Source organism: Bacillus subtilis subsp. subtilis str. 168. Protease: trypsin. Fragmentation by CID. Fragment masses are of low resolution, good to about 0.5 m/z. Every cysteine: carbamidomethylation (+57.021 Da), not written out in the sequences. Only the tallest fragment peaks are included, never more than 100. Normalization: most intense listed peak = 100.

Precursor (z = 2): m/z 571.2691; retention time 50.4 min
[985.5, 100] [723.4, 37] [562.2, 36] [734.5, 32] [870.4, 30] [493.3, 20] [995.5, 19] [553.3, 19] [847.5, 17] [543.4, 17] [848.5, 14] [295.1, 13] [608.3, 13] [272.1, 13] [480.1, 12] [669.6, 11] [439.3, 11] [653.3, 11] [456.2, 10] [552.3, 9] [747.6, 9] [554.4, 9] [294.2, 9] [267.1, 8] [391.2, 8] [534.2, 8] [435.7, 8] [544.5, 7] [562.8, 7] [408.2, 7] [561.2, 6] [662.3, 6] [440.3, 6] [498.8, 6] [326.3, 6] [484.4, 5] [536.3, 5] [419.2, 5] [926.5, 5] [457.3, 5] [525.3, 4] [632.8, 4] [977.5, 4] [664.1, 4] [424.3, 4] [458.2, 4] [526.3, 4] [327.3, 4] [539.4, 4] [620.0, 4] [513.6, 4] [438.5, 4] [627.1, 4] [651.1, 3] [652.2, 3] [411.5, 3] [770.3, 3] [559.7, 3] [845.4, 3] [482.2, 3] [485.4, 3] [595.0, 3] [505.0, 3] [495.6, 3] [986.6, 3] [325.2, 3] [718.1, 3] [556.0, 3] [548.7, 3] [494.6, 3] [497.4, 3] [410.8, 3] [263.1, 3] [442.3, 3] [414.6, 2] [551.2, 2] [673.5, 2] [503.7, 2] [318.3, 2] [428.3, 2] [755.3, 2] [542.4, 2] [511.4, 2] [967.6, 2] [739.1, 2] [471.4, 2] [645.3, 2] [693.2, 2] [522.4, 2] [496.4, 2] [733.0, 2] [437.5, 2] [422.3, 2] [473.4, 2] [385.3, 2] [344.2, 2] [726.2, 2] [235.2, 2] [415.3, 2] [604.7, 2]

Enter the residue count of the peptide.
Peptide length = 9 residues.

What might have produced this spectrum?
GVDFDQWFK
Probability: 0.99

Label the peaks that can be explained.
{"985.5": "y7", "723.4": "y5", "562.2": "parent-H2O 2+", "870.4": "y6", "493.3": "y7 2+", "995.5": "b8", "608.3": "y4", "272.1": "b3", "480.1": "y3", "294.2": "y2", "391.2": "a4", "534.2": "b5", "662.3": "b6", "419.2": "b4", "977.5": "b8-H2O", "986.6": "y7 iso1", "645.3": "b6-NH3"}

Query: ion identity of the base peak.
The peak at m/z 985.5 comes from y7, that is, the last 7 residues (DFDQWFK), charge 1+.

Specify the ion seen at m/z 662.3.
Assignment for m/z 662.3: b6, i.e. the first 6 residues (GVDFDQ), charge 1+.